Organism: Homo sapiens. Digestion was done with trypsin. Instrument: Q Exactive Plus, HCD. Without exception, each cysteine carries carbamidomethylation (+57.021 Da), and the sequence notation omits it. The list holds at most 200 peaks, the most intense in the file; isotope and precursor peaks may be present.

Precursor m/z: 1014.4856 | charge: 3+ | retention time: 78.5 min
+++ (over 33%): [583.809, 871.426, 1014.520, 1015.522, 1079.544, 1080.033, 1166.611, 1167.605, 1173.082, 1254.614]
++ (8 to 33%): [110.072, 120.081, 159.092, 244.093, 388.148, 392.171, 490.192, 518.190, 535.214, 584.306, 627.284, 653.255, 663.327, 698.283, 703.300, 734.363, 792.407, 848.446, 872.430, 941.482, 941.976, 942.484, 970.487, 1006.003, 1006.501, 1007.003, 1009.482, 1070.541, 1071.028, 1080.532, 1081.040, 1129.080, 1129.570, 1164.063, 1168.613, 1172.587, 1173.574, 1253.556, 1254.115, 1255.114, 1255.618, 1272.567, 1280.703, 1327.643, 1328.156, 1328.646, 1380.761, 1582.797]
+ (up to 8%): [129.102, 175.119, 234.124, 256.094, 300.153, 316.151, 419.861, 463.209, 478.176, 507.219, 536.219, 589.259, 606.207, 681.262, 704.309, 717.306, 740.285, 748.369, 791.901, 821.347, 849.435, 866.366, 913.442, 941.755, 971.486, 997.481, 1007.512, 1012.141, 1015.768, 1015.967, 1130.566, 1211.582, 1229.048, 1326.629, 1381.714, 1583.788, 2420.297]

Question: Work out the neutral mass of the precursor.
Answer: Mass (neutral) 3040.435 Da, computed as (m/z − 1.00728) × 3.

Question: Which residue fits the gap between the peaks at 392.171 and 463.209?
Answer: Gap 71.038: alanine (A), residue mass 71.037.

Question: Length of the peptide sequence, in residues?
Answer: 28 residues.

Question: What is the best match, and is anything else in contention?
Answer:
- GSENFYSVFEGELSDTIPVVHASIAGCR (confidence 99%)

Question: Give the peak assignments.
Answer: 1166.61: y11, 1167.61: y11 iso1, 1173.08: y22^2 iso1, 1079.54: y20^2, 583.81: y11^2, 1254.61: y23^2 iso1, 871.43: y8, 1173.57: y22^2 iso2, 1254.12: y23^2, 1172.59: y22^2, 941.48: y18^2, 941.98: y18^2 iso1, 535.21: b5, 584.31: y11^2 iso1, 1168.61: y11 iso2, 1006.00: y19^2, 734.36: y7, 1255.62: y23^2 iso3, 1006.50: y19^2 iso1, 1327.64: y24^2, 872.43: y8 iso1, 1255.11: y23^2 iso2, 1328.16: y24^2 iso1, 942.48: y18^2 iso2, 970.49: y9, 792.41: y15^2 iso1, 518.19: b5-NH3, 1582.80: y15, 663.33: y6, 120.08: immonium F, 1007.00: y19^2 iso2, 244.09: internal EN, 1380.76: y13, 110.07: immonium H, 698.28: b6, 1129.08: y21^2, 388.15: b4, 1071.03: y20-NH3^2, 392.17: y3, 1164.06: y22-NH3^2, 1070.54: y20-H2O^2, 848.45: y16^2, 507.22: a5, 316.15: internal LSD, 971.49: y9 iso1, 791.90: y15^2, 1007.51: y19^2 iso3, 1583.79: y15 iso1, 866.37: b8-H2O, 463.21: y4, 175.12: y1, 681.26: b6-NH3, 997.48: y19-NH3^2, 536.22: b5 iso1, 256.09: b3-H2O

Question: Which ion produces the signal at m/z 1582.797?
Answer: The ion y15 gives the peak at m/z 1582.797; it corresponds to the last 15 residues (SDTIPVVHASIAGCR), charge 1+.

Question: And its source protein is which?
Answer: Eukaryotic translation initiation factor 6 (EIF6, P56537), residues 30 to 57.

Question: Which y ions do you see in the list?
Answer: y1, y3, y4, y6, y7, y8, y9, y11, y13, y15, y16, y18, y19, y20, y21, y22, y23 and y24.

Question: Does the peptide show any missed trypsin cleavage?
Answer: No missed cleavages.